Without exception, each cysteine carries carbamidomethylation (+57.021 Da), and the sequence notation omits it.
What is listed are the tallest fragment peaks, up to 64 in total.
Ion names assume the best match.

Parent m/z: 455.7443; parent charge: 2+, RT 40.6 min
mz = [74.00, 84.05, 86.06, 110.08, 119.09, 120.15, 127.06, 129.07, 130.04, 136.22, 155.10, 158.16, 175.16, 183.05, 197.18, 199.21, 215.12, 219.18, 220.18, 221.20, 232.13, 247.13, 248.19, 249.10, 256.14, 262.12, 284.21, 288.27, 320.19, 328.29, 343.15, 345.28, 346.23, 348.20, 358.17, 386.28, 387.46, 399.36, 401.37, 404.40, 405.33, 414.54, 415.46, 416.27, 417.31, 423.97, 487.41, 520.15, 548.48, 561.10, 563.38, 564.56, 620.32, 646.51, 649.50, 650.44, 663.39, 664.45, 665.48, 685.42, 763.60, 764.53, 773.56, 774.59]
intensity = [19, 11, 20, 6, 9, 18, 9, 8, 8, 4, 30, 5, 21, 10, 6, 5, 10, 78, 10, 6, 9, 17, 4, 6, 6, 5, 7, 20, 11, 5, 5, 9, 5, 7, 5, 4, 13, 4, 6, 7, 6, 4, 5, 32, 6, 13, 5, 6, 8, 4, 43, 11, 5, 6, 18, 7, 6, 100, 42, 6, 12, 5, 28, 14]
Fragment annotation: 86.06 is L/I immonium, 120.15 is F immonium, 158.16 is y1-NH3, 175.16 is y1, 215.12 is y2-NH3, 219.18 is a2, 232.13 is y2, 247.13 is b2, 320.19 is a3, 328.29 is y3-NH3, 345.28 is y3, 348.20 is b3, 399.36 is y4-NH3, 416.27 is y4, 417.31 is y4 iso1, 563.38 is y5, 564.56 is y5 iso1, 664.45 is y6, 665.48 is y6 iso1, 763.60 is y7, 764.53 is y7 iso1
Potential peptides:
#1 M(+15.99)VTFAIGR - 99%
Error: -0.2 ppm; Bonds covered: 7 of 7; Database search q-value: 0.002; Taxon: Toxoplasma gondii; Residues whose order the peaks leave open: none

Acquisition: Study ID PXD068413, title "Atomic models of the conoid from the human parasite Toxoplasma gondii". Material from Toxoplasma gondii was analysed. The enzyme used for digestion was trypsin. Instrument: Orbitrap Eclipse. Low-resolution MS/MS; allow 0.5 m/z on fragment masses.